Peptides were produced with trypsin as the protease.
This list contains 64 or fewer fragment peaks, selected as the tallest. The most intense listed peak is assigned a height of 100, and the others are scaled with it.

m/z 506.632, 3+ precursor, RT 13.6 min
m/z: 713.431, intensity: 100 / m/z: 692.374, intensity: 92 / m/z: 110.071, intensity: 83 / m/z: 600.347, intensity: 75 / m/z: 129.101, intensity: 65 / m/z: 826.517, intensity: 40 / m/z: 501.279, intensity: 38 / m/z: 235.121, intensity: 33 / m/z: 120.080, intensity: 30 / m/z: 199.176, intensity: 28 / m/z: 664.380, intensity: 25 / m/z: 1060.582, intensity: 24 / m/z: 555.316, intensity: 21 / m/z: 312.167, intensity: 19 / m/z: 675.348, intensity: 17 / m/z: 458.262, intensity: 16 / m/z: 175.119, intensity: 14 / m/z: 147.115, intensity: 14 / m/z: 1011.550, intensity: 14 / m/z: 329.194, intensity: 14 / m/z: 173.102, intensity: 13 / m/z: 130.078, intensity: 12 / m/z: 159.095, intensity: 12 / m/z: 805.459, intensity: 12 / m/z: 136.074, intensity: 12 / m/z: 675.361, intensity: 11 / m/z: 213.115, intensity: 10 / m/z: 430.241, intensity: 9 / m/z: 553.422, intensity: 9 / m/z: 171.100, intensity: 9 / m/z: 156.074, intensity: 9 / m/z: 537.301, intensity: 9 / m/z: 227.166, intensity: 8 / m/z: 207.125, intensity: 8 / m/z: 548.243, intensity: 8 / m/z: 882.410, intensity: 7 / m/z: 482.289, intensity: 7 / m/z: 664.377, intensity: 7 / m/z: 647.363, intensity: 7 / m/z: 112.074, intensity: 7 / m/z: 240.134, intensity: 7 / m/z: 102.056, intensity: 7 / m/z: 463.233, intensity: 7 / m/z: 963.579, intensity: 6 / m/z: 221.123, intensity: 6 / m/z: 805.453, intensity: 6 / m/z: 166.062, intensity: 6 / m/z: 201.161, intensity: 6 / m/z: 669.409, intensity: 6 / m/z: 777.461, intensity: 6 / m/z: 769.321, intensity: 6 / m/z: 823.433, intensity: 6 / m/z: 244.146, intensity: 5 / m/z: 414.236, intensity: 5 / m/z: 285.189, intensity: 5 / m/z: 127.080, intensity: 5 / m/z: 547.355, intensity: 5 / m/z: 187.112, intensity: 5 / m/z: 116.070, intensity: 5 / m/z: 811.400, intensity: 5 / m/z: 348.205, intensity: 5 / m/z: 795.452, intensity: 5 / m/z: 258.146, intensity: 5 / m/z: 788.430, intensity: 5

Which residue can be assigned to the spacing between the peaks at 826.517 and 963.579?
They sit 137.062 apart, and that matches histidine (H) (residue mass 137.059).

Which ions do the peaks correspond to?
175.119 y1 +R; 329.194 y3 +PG; 430.241 y4 +T; 501.279 y5 +A; 600.347 y6 +V; 713.431 y7 +I; 826.517 y8 +I; 963.579 y9 +H; 482.289 y9^2+; 258.146 b2 +KE; 458.262 b4 +TV; 555.316 b5 +P; 692.374 b6 +H; 805.459 b7 +I; 312.167 y3-17; 240.134 b2-18; 221.123 b4-17^2+; 537.301 b5-18; 675.348 b6-17; 788.430 b7-17; 664.380 a6; 777.461 a7; 207.125 internal PH-28; 235.121 internal PH; 348.205 internal PHI; 102.056 imm. E; 110.071 imm. H

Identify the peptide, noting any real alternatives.
KETVPHIIVATPGR
Reliability: near certain

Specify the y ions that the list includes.
y1, y3, y4, y5, y6, y7, y8 and y9.

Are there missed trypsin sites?
n = 1; after K1.